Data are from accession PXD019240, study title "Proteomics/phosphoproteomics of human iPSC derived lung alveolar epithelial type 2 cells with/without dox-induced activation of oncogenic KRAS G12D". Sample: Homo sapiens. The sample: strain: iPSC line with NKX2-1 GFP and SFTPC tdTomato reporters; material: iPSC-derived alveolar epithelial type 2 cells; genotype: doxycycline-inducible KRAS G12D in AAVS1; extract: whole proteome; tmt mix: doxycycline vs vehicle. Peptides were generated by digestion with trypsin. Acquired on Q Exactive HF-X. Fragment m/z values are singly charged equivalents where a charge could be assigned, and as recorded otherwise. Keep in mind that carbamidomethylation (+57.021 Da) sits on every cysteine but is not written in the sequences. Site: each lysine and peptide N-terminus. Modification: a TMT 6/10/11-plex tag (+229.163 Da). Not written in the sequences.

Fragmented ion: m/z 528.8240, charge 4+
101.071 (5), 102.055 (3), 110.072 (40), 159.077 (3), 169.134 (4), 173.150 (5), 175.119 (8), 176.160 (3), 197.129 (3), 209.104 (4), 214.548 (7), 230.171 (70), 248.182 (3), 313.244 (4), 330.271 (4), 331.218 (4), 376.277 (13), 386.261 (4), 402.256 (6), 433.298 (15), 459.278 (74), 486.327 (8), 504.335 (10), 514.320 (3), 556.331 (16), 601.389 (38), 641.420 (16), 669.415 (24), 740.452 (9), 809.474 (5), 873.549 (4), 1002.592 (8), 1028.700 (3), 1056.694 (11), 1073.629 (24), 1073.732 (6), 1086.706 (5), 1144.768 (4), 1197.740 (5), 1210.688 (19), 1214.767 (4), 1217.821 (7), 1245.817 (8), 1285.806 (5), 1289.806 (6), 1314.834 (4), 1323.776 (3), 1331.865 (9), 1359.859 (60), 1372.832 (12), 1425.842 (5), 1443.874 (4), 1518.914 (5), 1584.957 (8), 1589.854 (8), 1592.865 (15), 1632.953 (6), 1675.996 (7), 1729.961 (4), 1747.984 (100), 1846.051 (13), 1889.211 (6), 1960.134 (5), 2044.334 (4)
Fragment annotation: y1 376.277; y2 433.298; y3 504.335; y4 601.389; y6 1086.706; y7 1214.767; y8 1285.806; y9 1372.832; y10 1443.874; b1 331.218; b2 402.256; b3 459.278; b4 556.331; b5 669.415; b6 740.452; y3-H2O 486.327; y7-NH3 1197.740; b7-H2O 809.474; a5 641.420; imm Q 101.071; tag ion 230.171
Sequences that fit: {"TAGPIASAQKQPAGK": "99%"}
Calculated mass: 2111.2671 Da
Matched intensity: 43%
Bonds covered: 13 of 14
Species: Homo sapiens
Residues the ladder does not order: K10-Q11